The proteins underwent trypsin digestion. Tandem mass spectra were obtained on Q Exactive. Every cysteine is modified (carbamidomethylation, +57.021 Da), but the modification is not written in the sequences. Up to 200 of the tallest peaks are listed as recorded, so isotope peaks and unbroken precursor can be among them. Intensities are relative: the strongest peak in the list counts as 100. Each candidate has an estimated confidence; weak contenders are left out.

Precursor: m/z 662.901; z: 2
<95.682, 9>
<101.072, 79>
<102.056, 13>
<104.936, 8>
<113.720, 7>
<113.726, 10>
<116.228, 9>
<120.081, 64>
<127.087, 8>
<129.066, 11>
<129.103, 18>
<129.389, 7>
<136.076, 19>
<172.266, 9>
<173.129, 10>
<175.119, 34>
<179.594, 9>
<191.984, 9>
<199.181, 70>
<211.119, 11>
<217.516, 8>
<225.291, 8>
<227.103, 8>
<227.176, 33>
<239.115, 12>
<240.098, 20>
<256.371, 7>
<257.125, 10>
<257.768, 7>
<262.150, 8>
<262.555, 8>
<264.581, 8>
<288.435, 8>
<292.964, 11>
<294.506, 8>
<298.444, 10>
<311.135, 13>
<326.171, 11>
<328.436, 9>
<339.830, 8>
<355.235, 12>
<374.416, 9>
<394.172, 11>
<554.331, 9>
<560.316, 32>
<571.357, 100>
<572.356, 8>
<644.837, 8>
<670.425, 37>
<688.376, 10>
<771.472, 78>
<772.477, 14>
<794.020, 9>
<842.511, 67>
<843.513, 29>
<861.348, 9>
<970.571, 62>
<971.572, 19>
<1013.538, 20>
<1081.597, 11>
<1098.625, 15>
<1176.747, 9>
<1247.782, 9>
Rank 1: ILQQATVPLVSR (confidence 0.99)
Mods: none | Molecular formula: C59H105N17O17 | Matched intensity: 57% | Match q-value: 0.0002 | Observed mass: 1323.787 Da | Order not fixed by the main ion series: P8-V10
Fragment assignments: {"571.36": "y5", "101.07": "immonium Q", "771.47": "y7", "199.18": "a2", "842.51": "y8", "970.57": "y9", "670.43": "y6", "175.12": "y1", "227.18": "b2", "843.51": "y8 isotope", "971.57": "y9 isotope", "1098.63": "y10", "772.48": "y7 isotope", "355.24": "b3", "1081.60": "y10-NH3", "257.13": "internal QQ", "554.33": "b5", "572.36": "y5 isotope", "262.15": "y2"}